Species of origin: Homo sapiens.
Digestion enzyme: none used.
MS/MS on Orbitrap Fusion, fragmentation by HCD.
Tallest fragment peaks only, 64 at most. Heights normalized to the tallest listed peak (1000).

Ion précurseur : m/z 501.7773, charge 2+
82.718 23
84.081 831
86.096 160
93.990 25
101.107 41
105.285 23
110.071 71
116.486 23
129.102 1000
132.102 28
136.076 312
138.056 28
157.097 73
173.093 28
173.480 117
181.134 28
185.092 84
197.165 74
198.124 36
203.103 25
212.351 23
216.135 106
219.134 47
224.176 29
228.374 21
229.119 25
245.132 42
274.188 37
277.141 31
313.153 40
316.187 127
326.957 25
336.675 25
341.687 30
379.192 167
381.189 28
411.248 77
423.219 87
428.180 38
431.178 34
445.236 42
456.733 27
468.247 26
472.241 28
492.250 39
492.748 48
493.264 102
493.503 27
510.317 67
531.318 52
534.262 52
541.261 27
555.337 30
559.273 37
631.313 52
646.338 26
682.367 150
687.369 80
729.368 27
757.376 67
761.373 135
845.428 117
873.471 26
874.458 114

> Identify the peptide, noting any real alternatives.
KLDDSKPSL
ID confidence: secure, 99%
Also possible: nothing close

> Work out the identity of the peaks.
y1 132.102
y2 219.134
y3 316.187
y5 531.318
y6 646.338
y7 761.373
y7++ 381.189
y8 874.458
b4 472.241
b5 559.273
b6 687.369
b2-H2O 224.176
b5-H2O 541.261
a1 101.107
p-NH3++ 493.264
Imm-K-NH3 84.081
Imm-L/I 86.096
Further peaks fit a co-eluting peptide: GVYGDVHRV, charge 2, m/z 501.26; its peaks: b2 157.097, y2 274.188, y3 411.248, y4 510.317, y6 682.367, y7 845.428